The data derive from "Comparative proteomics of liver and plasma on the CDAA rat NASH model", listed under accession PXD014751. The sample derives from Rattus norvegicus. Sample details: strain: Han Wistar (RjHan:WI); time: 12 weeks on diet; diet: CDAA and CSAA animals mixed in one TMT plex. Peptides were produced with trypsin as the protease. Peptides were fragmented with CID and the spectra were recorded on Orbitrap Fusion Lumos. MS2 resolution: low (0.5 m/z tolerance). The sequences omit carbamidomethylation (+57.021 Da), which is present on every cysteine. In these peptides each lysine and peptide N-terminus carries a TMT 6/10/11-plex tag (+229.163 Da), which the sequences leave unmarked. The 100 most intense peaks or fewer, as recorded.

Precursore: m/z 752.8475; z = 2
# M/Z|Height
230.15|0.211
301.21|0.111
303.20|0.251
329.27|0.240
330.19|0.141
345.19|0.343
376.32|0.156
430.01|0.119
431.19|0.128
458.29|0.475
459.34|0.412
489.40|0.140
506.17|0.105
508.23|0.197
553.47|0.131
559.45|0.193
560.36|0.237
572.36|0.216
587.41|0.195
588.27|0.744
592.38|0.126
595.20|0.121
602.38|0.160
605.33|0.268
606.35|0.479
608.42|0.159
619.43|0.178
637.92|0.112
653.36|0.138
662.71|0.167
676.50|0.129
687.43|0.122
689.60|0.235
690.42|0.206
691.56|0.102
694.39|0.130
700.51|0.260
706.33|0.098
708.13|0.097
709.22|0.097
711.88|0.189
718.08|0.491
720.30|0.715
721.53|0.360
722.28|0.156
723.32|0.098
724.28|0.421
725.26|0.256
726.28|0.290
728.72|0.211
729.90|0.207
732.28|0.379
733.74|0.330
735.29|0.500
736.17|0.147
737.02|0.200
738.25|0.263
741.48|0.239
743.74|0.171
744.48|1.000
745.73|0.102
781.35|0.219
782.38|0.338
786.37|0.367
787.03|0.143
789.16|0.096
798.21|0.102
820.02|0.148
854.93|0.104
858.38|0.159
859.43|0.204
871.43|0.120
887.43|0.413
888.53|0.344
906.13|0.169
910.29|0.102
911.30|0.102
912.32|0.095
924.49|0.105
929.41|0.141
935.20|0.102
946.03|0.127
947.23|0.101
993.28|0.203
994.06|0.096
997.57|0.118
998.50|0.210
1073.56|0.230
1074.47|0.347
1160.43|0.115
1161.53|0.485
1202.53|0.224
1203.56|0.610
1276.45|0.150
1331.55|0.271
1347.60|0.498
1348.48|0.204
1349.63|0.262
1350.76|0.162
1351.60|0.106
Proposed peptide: DYSEYWEGAR
How sure: probable, 85%
Could also be: none close
Formula: C65[13C]4H94N15[15N]O22
Explained intensity: 14%
Bonds covered: 7 of 9
Precursor neutral mass: 1503.680 Da
Marked peaks: 303.20 y3; 345.19 b1; 508.23 b2; 595.20 b3; 706.33 b4-H2O; 724.28 b4; 725.26 b4+i; 743.74 precursor-H2O²⁺; 781.35 y6; 887.43 b5; 910.29 y7; 997.57 y8; 1073.56 b6; 1160.43 y9; 1202.53 b7